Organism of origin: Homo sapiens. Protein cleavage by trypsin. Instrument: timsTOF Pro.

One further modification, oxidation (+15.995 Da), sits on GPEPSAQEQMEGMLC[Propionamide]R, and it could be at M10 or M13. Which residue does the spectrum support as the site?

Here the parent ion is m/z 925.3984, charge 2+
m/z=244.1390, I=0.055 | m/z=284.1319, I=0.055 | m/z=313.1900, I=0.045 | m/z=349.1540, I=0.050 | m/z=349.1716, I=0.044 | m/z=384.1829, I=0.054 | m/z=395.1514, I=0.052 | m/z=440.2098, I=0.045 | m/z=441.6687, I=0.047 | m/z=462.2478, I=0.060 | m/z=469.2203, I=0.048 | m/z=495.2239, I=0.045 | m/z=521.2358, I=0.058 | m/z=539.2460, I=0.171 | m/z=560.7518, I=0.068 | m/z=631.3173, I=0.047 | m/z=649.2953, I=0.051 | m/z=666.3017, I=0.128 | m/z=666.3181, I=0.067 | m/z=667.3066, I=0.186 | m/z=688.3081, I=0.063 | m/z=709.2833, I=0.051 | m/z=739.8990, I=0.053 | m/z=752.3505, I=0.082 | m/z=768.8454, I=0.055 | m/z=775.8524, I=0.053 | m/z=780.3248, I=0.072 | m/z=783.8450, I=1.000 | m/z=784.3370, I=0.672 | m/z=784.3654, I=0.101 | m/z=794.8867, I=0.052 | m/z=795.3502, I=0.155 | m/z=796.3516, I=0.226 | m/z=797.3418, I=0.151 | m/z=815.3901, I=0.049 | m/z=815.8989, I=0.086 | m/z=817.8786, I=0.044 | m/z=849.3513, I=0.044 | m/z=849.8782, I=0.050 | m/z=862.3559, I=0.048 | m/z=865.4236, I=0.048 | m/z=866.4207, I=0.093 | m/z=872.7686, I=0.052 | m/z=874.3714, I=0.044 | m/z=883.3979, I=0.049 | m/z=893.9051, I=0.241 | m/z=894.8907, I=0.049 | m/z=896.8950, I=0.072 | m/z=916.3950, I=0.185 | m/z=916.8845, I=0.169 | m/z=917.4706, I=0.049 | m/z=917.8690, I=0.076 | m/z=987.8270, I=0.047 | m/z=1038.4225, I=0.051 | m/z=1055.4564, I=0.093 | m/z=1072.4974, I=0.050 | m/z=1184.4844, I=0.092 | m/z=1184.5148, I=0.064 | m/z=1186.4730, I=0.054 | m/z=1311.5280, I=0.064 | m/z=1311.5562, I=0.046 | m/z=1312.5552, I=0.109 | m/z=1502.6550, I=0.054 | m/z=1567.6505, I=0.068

Fits M13, not M10: y5 at 666.3017, y6 at 795.3502 and b10 at 1055.4564. The modified site is M13, giving GPEPSAQEQMEGM[Oxidation]LC[Propionamide]R.

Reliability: almost certain, 99%
Ions assigned: y2 = 349.1716, y3 = 462.2478, y5 = 666.3017, y6 = 795.3502, y10 = 1311.5562, y13(2+) = 783.8450, y15(2+) = 896.8950, b6 = 539.2460, b7 = 667.3066, b8 = 796.3516, b10 = 1055.4564, b11 = 1184.4844, b6-18 = 521.2358, b7-18 = 649.2953, b10-17 = 1038.4225, parent-18(2+) = 916.3950, parent-17(2+) = 916.8845